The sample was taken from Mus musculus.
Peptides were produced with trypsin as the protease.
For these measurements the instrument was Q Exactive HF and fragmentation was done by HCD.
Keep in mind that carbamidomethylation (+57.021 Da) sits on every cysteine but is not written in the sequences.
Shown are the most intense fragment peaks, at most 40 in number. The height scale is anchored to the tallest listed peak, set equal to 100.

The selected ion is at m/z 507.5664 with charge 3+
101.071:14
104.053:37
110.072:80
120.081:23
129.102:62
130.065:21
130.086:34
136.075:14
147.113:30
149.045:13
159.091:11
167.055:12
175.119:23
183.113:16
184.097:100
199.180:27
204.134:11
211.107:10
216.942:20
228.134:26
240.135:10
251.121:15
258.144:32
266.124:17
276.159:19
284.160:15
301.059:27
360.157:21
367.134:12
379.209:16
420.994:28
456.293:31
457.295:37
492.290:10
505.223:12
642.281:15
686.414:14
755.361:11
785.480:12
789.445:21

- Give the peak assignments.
  y1 at 147.113; y2 at 276.159; y4 at 505.223; y5 at 642.281; y6 at 755.361; b2 at 360.157; y1-H2O at 129.102; y1-NH3 at 130.086; y2-H2O at 258.144; internal HND at 367.134; internal QLH at 379.209; imm. Q at 101.071; imm. M at 104.053; imm. H at 110.072; imm. F at 120.081

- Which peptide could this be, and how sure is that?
  MK(+100.02)MFQLHNDEK (prob. 99%)

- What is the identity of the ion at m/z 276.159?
  The peak at m/z 276.159 is y2: the last 2 residues (EK), charge 1+.

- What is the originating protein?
  Acyl-coenzyme A thioesterase 9, mitochondrial (Acot9, Q9R0X4), residues 182 to 192.